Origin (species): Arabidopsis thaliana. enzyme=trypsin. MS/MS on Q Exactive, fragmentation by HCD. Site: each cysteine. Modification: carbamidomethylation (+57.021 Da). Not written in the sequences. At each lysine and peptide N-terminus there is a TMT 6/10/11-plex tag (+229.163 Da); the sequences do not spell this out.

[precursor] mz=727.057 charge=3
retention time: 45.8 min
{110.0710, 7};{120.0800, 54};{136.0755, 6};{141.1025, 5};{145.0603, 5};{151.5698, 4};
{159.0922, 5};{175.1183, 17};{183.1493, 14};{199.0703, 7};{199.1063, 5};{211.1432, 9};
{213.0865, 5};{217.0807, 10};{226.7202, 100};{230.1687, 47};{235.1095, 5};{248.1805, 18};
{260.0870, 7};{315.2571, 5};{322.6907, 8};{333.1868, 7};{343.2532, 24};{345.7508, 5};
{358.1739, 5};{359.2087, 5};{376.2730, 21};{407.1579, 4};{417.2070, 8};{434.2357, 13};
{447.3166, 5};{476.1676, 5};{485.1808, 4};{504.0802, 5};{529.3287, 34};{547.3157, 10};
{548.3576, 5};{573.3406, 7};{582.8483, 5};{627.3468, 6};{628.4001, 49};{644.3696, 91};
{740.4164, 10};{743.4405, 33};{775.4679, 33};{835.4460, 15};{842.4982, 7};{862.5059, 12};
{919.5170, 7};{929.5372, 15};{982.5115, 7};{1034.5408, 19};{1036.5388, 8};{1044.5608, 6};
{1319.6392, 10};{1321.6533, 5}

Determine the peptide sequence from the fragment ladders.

The precursor ion at m/z 727.057 carries charge 3+, so its neutral mass is 2178.149 Da.

Reading the y ions from the C-terminus, with water plus a proton (19.018) as the start:
y1 175.1183: +156.1005 = R
y3 333.1868: +158.0685 = maybe A + S, or G + T; order not shown
y4 434.2357: +101.0489 = T
y5 547.3157: +113.0800 = L/I
y6 644.3696: +97.0539 = P
y7 743.4405: +99.0709 = V
y8 842.4982: +99.0577 = V
y9 929.5372: +87.0390 = S
y10 1044.5608: +115.0236 = D
Delta mass, final y ion to intact peptide (MH+): 1134.60 = unidentified residues

b ions read from the N-terminal end; the starting point is a proton (1.007):
b1 343.2532: +342.2459 = L/I with the terminal +229.16
b2 529.3287: +186.0755 = W
b3 628.4001: +99.0714 = V
b4 775.4679: +147.0678 = F
b5 862.5059: +87.0380 = S
b6 919.5170: +57.0111 = G
b7 1034.5408: +115.0238 = D

Between the cleavages of b 1034.5408 and y 1044.5608, by the precursor mass: 101.06 = T

Together the steps give LWVFSGDTDSVVPLT<gap 158.0685>R, with each open stretch written as its mass. L is written for L/I.

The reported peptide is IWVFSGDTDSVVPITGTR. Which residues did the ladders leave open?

GT accounts for the 158.0685 gap (calc. 158.069).
The whole peptide comes to 2178.152 Da, against 2178.149 measured.

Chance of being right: 99%
Peaks accounted for: 120.0800 imm. F, 145.0603 int(SG), 159.0922 imm. W, 175.1183 y1, 183.1493 int(PI-CO), 199.0703 int(DT-H2O), 211.1432 int(PI), 217.0807 int(DT), 230.1687 intact tag, 235.1095 int(FS), 260.0870 int(SGD), 315.2571 a1, 322.6907 y6++, 333.1868 y3, 343.2532 b1, 407.1579 int(FSGD), 417.2070 y4-NH3, 434.2357 y4, 529.3287 b2, 547.3157 y5, 627.3468 y6-NH3, 628.4001 b3, 644.3696 y6, 743.4405 y7, 775.4679 b4, 842.4982 y8, 862.5059 b5, 919.5170 b6, 929.5372 y9, 1034.5408 b7, 1044.5608 y10, 1319.6392 b10-H2O